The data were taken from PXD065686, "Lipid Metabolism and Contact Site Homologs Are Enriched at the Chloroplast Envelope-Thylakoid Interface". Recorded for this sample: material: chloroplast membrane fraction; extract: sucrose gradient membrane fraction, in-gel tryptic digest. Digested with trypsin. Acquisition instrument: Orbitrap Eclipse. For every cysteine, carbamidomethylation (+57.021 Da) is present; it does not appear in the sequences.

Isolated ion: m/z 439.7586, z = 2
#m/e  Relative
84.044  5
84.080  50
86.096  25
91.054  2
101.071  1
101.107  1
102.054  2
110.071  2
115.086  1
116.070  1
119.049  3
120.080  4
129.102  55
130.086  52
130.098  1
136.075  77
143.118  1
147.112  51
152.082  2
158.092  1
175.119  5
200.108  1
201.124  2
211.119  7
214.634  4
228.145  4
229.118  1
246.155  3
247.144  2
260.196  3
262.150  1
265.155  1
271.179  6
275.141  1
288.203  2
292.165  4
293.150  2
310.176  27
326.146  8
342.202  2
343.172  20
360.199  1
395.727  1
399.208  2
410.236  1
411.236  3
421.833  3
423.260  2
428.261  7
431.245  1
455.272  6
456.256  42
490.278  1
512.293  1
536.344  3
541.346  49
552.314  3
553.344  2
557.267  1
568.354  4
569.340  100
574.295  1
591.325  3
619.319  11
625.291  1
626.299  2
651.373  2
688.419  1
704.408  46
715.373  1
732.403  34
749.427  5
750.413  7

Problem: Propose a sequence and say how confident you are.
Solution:
1. ARDLLYK (prob. 99%)

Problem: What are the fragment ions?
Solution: 84.080 imm(K-NH3), 86.096 imm(L/I), 101.107 imm(K), 129.102 y1-H2O, 130.086 y1-NH3, 136.075 imm(Y), 147.112 y1, 201.124 internal DL-CO, 211.119 b2-NH3, 228.145 b2, 229.118 internal DL, 292.165 y2-H2O, 293.150 y2-NH3, 310.176 y2, 326.146 b3-NH3, 342.202 internal DLL, 343.172 b3, 395.727 y6-NH3(2+), 423.260 y3, 428.261 a4, 431.245 prec-NH3(2+), 456.256 b4, 536.344 y4, 541.346 a5, 552.314 b5-NH3, 569.340 b5, 651.373 y5, 704.408 a6, 715.373 b6-NH3, 732.403 b6

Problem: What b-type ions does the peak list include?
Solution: b2, b3, b4, b5 and b6.

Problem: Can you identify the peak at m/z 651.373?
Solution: The peak at m/z 651.373 is the ion y5, which here means the last 5 residues (DLLYK), charge 1+.

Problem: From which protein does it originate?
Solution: Outer plastidial membrane protein porin (POR1, P42054, Pisum sativum), residues 15 to 21; number of other genes with the same peptide: 3.

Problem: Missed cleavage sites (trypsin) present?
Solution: 1, after R2.